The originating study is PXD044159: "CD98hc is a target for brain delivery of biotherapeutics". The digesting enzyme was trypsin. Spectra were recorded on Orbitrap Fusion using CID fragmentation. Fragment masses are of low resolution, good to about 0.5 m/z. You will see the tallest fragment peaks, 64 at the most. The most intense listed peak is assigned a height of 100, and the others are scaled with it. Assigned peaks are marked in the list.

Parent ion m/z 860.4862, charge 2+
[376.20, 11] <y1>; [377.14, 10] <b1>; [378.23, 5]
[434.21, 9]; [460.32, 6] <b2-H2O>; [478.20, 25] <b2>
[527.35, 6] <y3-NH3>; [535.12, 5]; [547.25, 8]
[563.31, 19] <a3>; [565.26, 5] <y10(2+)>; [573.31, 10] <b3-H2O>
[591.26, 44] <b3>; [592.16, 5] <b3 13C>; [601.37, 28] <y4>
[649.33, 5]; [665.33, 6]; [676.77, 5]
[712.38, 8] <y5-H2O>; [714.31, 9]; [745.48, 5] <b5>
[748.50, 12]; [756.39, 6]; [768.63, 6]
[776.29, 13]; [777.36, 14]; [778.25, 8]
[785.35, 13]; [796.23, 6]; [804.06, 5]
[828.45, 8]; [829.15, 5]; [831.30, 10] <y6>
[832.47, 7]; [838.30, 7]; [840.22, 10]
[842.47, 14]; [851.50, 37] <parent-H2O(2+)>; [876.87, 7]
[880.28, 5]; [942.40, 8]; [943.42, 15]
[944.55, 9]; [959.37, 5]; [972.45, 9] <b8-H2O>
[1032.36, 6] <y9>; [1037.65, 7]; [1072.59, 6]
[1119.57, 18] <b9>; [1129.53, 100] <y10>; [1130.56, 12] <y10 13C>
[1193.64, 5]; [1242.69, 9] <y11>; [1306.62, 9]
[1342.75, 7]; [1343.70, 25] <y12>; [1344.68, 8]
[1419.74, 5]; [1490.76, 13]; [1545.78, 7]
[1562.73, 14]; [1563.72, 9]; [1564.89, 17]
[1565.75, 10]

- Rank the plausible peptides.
  (tmt)-FTLPGSGTEGPAK(tmt), 0.99

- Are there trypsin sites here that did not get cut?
  Zero missed sites.

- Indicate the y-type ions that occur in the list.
  y1, y4, y6, y9, y10, y11 and y12.